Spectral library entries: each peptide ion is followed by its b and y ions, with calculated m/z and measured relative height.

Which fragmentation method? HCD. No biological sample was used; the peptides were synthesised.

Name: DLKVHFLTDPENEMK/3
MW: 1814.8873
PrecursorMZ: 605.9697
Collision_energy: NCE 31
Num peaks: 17
147.113 87 y1
229.118 21 b2
278.153 21 y2
297.174 12 b5²⁺
370.708 26 b6²⁺
374.171 38 y6²⁺
427.250 17 b7²⁺
477.774 15 b8²⁺
521.239 11 y4
535.287 40 b9²⁺
593.341 62 b5
740.409 28 b6
747.334 100 y6
794.395 28 y13²⁺
862.361 22 y7
963.409 43 y8
1076.493 13 y9

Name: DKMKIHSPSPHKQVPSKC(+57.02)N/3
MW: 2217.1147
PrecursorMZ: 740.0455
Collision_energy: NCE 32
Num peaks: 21
133.061 23 y1
244.129 26 b2
293.091 74 y2
375.170 21 b3
480.750 19 y8²⁺
597.806 20 y10²⁺
605.271 100 y5
616.349 23 b5
689.848 22 y12²⁺
693.869 45 b12²⁺
704.340 19 y6
733.364 40 y13²⁺
753.408 18 b6
757.898 22 b13²⁺
801.894 48 y14²⁺
807.433 69 b14²⁺
858.436 42 y15²⁺
922.483 37 y16²⁺
960.493 21 y8
963.523 36 b17²⁺
988.004 31 y17²⁺

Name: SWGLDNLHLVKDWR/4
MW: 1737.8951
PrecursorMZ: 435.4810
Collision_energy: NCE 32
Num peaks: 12
175.119 30 y1
274.119 21 b2
361.198 100 y2
476.225 9 y3
477.269 16 y7²⁺
533.811 6 y8²⁺
590.833 5 y9²⁺
604.320 11 y4
648.346 43 y10²⁺
703.389 21 y5
816.473 27 y6
953.532 11 y7

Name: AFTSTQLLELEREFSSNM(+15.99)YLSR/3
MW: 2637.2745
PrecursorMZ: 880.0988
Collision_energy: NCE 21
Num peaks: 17
175.119 22 y1
320.160 54 b3
407.193 15 b4
636.299 19 b6
703.330 25 y11²⁺
749.383 36 b7
759.894 33 b13²⁺
767.851 34 y12²⁺
824.393 46 y13²⁺
886.409 25 y7
888.915 87 y14²⁺
945.457 93 y15²⁺
973.441 30 y8
1001.999 87 y16²⁺
1066.028 83 y17²⁺
1116.552 62 y18²⁺
1160.068 100 y19²⁺